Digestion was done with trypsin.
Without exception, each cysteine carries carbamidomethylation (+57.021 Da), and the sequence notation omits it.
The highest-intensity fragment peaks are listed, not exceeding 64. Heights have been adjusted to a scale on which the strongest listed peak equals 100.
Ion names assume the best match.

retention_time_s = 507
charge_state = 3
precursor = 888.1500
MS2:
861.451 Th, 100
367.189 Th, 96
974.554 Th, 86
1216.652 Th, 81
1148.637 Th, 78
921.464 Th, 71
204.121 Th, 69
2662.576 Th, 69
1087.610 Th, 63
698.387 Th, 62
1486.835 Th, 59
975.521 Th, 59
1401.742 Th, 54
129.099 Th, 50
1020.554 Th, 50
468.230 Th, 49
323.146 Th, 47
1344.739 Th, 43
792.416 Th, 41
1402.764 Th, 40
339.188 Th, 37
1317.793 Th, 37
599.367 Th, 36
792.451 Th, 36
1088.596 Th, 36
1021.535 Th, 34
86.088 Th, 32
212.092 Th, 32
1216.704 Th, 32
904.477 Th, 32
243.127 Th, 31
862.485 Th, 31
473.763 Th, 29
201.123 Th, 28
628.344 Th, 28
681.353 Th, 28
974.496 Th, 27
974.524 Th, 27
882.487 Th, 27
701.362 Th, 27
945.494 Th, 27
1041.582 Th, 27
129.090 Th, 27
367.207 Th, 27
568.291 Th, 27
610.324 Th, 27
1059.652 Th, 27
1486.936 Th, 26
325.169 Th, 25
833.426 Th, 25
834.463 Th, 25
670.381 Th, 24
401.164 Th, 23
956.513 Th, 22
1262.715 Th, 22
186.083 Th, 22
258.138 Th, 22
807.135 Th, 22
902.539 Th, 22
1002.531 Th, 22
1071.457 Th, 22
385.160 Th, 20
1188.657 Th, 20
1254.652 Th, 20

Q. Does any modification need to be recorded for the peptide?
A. Negative.

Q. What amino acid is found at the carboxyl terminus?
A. It is lysine (K).

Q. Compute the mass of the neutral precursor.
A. From (m/z − 1.00728) × 3 we get 2661.428 Da.

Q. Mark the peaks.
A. y7 at 792.416, y8 +E at 921.464, y9 +V at 1020.554, y10 +K at 1148.637, b6 at 698.387, b7 +Y at 861.451, b8 +L at 974.524, b9 +L at 1087.610, b10 +E at 1216.652, b11 +Q at 1344.739, b12 +G at 1401.742, b12^2 at 701.362, b18^2 at 1041.582, y6-H2O^2 at 339.188, y9-H2O at 1002.531, b5-NH3 at 610.324, b6-NH3 at 681.353, b8-H2O at 956.513, b15-H2O^2 at 862.485, b17-H2O^2 at 975.521, precursor-NH3^3 at 882.487

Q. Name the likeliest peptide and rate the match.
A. {"EDRLLAYLLEQGIKVEPNLTYGK": "very strong, 99%"}

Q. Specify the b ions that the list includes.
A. b6, b7, b8, b9, b10, b11, b12 and b18.